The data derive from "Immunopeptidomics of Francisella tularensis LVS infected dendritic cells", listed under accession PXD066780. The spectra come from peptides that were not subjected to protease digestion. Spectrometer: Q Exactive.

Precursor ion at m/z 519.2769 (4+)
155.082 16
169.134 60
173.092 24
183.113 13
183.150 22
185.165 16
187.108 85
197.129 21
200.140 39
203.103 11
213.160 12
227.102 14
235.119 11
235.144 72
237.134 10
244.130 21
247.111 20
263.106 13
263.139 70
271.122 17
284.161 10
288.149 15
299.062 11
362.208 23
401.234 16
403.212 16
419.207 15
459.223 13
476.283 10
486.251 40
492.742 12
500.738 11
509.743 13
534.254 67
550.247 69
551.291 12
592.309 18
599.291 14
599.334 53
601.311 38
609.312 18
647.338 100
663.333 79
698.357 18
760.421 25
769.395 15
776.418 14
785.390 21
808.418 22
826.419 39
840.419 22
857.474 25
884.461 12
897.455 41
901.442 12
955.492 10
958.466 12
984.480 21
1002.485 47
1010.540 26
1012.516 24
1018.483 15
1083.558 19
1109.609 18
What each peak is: 247.111: y2 +PM, 403.212: y3 +R, 534.254: y4 +M, 647.338: y5 +L, 760.421: y6 +L, 857.474: y7 +P, 200.140: b2 +AK, 609.312: b11++, 183.113: b2-NH3, 897.455: b8-NH3, 284.161: int PVS, 401.234: int LMR
Hits:
  AKPVSQM(+15.99)RMATPLLMRPM [0.45]
  AKPVSQMRM(+15.99)ATPLLMRPM [0.35]
Precursor neutral mass: 2073.078 Da